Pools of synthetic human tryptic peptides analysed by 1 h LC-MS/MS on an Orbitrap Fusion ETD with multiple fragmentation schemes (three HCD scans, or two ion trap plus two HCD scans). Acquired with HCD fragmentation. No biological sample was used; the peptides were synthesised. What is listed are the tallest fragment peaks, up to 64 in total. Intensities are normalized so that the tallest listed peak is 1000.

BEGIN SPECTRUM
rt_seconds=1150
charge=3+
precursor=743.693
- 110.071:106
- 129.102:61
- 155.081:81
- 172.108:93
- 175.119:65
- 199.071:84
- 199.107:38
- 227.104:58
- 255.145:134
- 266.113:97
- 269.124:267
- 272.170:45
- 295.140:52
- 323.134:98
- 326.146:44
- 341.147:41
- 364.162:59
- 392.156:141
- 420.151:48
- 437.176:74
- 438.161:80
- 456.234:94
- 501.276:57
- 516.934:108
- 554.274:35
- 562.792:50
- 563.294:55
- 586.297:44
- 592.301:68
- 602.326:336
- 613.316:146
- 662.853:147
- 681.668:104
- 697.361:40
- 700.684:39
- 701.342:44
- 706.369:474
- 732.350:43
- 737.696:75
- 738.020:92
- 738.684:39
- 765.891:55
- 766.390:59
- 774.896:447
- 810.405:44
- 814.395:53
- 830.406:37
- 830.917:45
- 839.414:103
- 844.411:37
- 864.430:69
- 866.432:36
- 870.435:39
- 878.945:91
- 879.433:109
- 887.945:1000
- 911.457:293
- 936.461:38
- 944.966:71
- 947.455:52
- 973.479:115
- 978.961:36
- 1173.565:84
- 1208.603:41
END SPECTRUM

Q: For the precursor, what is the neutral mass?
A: Neutral mass: 2228.057 Da; formula: (m/z − 1.00728) × 3.

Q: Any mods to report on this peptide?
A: No, none.

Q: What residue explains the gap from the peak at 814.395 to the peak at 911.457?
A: The residue mass of proline (P) is 97.053, which matches the gap of 97.062.

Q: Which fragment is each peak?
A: 175.119 -> y1+; 272.170 -> y2+; 501.276 -> y5+; 602.326 -> y6+; 814.395 -> y8+; 911.457 -> y9+; 456.234 -> y9++; 562.792 -> y11++; 613.316 -> y12++; 662.853 -> y13++; 706.369 -> y14++; 774.896 -> y15++; 839.414 -> y16++; 887.945 -> y17++; 944.966 -> y18++; 973.479 -> y19++; 681.668 -> y20+++; 341.147 -> b4+; 255.145 -> y2-NH3+; 554.274 -> y11-NH3++; 1208.603 -> y12-NH3+; 697.361 -> y14-H2O++; 765.891 -> y15-H2O++; 766.390 -> y15-NH3++; 830.406 -> y16-H2O++; 878.945 -> y17-H2O++; 879.433 -> y17-NH3++; 936.461 -> y18-NH3++; 266.113 -> b3-H2O+; 323.134 -> b4-H2O+; 437.176 -> b5-H2O+; 438.161 -> b5-NH3+; 737.696 -> precursor-H2O+++; 738.020 -> precursor-NH3+++; 155.081 -> internal GP; 199.107 -> internal PE-CO; 227.104 -> internal PE; 269.124 -> internal PGN; 326.146 -> internal GPGN; 364.162 -> internal PEH; 110.071 -> H immonium; 563.294 -> y11++ isotope

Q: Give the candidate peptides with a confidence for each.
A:
1) EGPGNPEHSVTGRPPDTAASPR (secure, 99%)